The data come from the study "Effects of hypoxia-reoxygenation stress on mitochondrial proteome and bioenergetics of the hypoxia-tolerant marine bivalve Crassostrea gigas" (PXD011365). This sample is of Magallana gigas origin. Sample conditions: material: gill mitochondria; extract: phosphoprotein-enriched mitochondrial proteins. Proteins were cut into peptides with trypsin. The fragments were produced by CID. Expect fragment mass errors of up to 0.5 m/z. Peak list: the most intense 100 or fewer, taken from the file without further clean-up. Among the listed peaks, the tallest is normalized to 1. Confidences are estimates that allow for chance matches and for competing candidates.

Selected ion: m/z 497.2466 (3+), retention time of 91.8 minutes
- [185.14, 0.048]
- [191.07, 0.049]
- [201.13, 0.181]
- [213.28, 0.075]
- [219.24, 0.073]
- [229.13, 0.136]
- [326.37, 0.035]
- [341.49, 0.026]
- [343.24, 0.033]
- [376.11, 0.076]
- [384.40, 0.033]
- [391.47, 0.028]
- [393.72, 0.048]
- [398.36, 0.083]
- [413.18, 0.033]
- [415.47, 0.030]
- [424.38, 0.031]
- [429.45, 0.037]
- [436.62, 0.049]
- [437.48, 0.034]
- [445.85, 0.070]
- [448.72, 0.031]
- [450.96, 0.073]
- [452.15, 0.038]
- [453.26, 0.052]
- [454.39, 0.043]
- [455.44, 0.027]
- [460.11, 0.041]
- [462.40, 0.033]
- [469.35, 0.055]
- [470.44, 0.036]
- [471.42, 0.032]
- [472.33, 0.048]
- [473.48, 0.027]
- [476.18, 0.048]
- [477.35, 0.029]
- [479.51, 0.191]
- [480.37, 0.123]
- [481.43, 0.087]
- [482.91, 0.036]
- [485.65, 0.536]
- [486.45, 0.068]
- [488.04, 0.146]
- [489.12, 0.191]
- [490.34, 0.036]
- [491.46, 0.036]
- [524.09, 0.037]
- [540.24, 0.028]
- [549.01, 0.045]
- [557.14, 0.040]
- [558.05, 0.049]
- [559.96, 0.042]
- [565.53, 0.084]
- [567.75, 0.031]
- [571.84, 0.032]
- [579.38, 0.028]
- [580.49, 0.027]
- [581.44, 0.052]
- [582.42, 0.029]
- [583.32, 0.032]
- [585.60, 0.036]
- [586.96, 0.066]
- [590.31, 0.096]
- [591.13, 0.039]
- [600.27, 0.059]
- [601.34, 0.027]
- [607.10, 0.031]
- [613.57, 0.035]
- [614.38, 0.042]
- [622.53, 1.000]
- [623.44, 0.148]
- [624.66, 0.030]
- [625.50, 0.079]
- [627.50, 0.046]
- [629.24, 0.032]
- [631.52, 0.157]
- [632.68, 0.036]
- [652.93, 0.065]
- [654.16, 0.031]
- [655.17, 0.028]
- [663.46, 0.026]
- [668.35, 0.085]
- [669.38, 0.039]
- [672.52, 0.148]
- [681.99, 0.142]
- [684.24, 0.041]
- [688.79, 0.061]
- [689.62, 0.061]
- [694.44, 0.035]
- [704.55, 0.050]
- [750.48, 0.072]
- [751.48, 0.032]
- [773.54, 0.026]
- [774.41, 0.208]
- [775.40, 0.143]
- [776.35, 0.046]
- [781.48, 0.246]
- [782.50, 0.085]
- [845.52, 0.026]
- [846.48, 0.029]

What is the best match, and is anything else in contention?
DINEQWNTLTQK
P(correct): 0.99

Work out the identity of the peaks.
[(376.11, "y3"), (489.12, "y4"), (590.31, "y5"), (631.52, "y10++"), (229.13, "b2"), (600.27, "b5"), (672.52, "b11++"), (622.53, "y10-H2O++"), (201.13, "a2"), (591.13, "y5 isotope"), (601.34, "b5 isotope")]

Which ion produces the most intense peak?
m/z 622.53 represents y10-H2O++, namely the last 10 residues (NEQWNTLTQK), charge 2+ after loss of water.

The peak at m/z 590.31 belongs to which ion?
The ion at m/z 590.31 is y5, corresponding to the last 5 residues (TLTQK), charge 1+.